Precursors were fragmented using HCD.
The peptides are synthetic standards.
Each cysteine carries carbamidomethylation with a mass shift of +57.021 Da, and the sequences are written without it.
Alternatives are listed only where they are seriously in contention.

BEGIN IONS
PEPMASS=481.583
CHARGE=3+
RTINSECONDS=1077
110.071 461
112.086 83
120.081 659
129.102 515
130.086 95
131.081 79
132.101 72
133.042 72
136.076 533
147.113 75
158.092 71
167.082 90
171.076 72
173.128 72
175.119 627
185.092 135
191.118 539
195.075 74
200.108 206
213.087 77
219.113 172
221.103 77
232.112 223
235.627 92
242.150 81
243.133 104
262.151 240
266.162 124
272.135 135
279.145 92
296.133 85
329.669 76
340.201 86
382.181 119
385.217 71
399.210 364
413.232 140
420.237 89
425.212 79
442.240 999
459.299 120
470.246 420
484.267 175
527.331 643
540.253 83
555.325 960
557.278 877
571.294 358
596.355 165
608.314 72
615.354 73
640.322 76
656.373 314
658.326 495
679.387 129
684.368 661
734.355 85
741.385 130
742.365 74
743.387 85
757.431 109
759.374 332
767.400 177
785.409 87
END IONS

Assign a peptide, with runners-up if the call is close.
RDLGLETTSAHSR, 0.99

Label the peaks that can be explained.
* 442.240 = b4
* 555.325 = b5
* 557.278 = y5
* 684.368 = b6
* 527.331 = a5
* 175.119 = y1
* 658.326 = y6
* 110.071 = imm. H
* 470.246 = y4
* 399.210 = y3
* 759.374 = y7
* 656.373 = a6
* 262.151 = y2
* 200.108 = y3^2+
* 767.400 = b7-18
* 272.135 = b2
* 382.181 = y3-17
* 243.133 = int(LE)
* 279.145 = y5^2+
* 235.627 = y4^2+
* 785.409 = b7
* 296.133 = int(SAH)
* 540.253 = y5-17
* 112.086 = imm. R-17
* 425.212 = b4-17
* 329.669 = y6^2+
* 385.217 = b3
* 158.092 = y1-17

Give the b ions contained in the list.
b2, b3, b4, b5, b6 and b7.

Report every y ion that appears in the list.
y1, y2, y3, y4, y5, y6 and y7.

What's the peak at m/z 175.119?
That's y1 at m/z 175.119, in other words the last residue (R), charge 1+.